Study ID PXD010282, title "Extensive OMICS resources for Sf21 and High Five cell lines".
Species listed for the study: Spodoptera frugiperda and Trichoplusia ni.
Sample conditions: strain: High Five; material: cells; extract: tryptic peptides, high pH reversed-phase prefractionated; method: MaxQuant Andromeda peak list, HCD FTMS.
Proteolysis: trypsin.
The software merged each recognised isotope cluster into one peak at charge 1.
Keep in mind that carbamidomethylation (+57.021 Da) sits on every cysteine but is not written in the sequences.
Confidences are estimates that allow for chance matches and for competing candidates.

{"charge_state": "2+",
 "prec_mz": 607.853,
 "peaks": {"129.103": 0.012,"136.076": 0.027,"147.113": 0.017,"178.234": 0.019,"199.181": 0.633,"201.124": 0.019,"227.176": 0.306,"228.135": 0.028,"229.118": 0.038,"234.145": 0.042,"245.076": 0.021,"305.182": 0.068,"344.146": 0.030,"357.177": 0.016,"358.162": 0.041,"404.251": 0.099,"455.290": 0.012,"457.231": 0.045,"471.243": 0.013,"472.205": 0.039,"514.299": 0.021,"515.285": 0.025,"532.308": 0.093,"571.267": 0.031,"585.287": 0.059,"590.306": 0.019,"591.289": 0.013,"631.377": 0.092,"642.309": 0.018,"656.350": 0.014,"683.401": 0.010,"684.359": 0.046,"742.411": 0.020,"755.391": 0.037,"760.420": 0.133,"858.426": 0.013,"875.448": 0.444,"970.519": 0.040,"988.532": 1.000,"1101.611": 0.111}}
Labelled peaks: 988.532 = y9 | 199.181 = a2 | 875.448 = y8 | 227.176 = b2 | 760.420 = y7 | 1101.611 = y10 | 404.251 = y4 | 532.308 = y5 | 631.377 = y6 | 305.182 = y3 | 457.231 = LDEV internal | 234.145 = y2 | 358.162 = LDE internal | 970.519 = y9-H2O | 472.205 = DEVQ internal | 229.118 = LD internal | 344.146 = DEV internal | 228.135 = VQ internal | 515.285 = y5-NH3 | 245.076 = DE internal | 514.299 = y5-H2O | 742.411 = y7-H2O | 201.124 = LD-CO internal | 147.113 = y1 | 357.177 = EVQ internal | 471.243 = ILDE internal | 858.426 = y8-NH3 | 455.290 = b4 | 129.103 = y1-H2O | 683.401 = b6
Proposed peptide: IILDEVQVASK [99%]
Formula: C54H95N13O18
Calculated mass: 1213.6918 Da
Bond coverage: 10 of 10
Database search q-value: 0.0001
Protein match: Microtubule-associated protein 1A-like (LOC113508695, A0A7E5X2Y6)
Position in protein: 70-80
Species: Trichoplusia ni
Order not shown by the fragments: none